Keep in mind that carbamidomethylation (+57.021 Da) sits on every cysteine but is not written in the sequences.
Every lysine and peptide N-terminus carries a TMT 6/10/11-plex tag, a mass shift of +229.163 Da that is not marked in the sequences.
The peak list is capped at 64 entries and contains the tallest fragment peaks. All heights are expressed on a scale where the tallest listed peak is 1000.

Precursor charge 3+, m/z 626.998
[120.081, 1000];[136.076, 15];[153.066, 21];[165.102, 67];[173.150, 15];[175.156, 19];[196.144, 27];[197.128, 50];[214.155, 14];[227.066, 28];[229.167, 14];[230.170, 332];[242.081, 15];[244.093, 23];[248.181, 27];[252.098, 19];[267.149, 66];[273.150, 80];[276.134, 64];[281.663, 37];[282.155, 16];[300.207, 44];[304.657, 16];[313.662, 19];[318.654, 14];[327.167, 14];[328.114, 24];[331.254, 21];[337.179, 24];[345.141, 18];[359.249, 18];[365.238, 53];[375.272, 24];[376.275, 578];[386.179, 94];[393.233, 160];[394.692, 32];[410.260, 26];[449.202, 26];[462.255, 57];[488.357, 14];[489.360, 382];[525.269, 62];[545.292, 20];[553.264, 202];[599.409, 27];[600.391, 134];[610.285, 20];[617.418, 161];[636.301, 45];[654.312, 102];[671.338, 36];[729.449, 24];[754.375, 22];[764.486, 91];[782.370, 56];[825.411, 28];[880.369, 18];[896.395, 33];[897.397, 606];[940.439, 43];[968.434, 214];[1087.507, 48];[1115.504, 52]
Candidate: YCTQDAFFQIK
Confidence in the match: 0.99
Alternatives: none close
Theoretical neutral mass: 1877.9752 Da | Bonds covered: 10 of 10 | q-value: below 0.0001 | Protein match: Delta(3,5)-Delta(2,4)-dienoyl-CoA isomerase, mitochondrial (Ech1, O35459) | Location: 185-195 | Order not shown by the fragments: none
Peak assignments:
| m/z | ion |
|---|---|
| 120.081 | immonium F |
| 136.076 | immonium Y |
| 230.170 | intact tag |
| 244.093 | int. QD |
| 276.134 | int. FQ |
| 345.141 | int. TQD |
| 359.249 | y1-17 |
| 365.238 | a1 |
| 376.275 | y1 |
| 393.233 | b1 |
| 489.360 | y2 |
| 525.269 | a2 |
| 553.264 | b2 |
| 599.409 | y3-18 |
| 600.391 | y3-17 |
| 617.418 | y3 |
| 636.301 | b3-18 |
| 654.312 | b3 |
| 754.375 | a4 |
| 764.486 | y4 |
| 782.370 | b4 |
| 880.369 | b5-17 |
| 897.397 | b5 |
| 940.439 | a6 |
| 968.434 | b6 |
| 1087.507 | a7 |
| 1115.504 | b7 |

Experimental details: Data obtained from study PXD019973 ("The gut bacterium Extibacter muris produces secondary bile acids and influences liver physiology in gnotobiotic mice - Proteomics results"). Species of origin: Mus musculus. The digesting enzyme was trypsin. The instrument was Q Exactive HF.